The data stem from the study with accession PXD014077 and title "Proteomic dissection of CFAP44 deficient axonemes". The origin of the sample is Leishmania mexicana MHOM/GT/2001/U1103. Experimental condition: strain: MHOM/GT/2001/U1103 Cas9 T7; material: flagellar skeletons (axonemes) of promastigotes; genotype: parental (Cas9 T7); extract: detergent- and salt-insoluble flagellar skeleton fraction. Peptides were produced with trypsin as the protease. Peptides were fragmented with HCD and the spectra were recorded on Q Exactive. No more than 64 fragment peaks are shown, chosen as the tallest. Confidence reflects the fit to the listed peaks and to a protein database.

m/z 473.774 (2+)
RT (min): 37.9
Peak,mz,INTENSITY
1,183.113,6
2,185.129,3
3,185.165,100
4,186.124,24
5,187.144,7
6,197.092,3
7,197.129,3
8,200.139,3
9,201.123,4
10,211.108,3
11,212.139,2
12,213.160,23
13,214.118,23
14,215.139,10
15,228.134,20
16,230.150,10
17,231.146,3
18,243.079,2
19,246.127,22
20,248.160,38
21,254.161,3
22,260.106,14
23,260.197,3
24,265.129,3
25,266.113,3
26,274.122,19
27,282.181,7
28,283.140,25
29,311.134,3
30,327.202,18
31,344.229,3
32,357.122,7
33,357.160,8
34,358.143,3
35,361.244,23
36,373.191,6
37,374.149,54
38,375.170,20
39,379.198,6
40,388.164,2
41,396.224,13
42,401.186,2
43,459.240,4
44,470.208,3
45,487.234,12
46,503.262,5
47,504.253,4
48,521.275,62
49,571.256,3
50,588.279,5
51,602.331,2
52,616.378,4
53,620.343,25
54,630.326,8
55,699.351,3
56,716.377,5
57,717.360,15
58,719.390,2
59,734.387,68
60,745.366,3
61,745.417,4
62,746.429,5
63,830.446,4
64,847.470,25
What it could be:
#1 VLNVC[+57.0215]LTK	99%
Elemental formula: C41H75N11O12S; Theoretical neutral mass: 945.5317 Da; Intensity explained: 81%; Precursor neutral mass: 945.533 Da; Residues whose order the peaks leave open: T7-K8
Explained peaks: [(185.165, "a2+"), (734.387, "y6+"), (521.275, "y4+"), (374.149, "internal NVC[+57.0215]"), (248.160, "y2+"), (620.343, "y5+"), (847.470, "y7+"), (186.124, "internal NV-CO"), (214.118, "internal NV"), (213.160, "b2+"), (361.244, "y3+"), (246.127, "internal C[+57.0215]L-CO"), (375.170, "internal C[+57.0215]LT"), (228.134, "internal LN"), (274.122, "internal C[+57.0215]L"), (327.202, "b3+"), (717.360, "y6-NH3+"), (260.106, "internal VC[+57.0215]"), (487.234, "internal LNVC[+57.0215]"), (230.150, "y2-H2O+"), (215.139, "internal LT"), (357.160, "internal C[+57.0215]LT-H2O"), (187.144, "internal LT-CO"), (373.191, "internal VC[+57.0215]L"), (503.262, "y4-H2O+"), (716.377, "y6-H2O+"), (830.446, "y7-NH3+"), (504.253, "y4-NH3+"), (197.129, "internal LT-H2O"), (200.139, "internal LN-CO"), (602.331, "y5-H2O+")]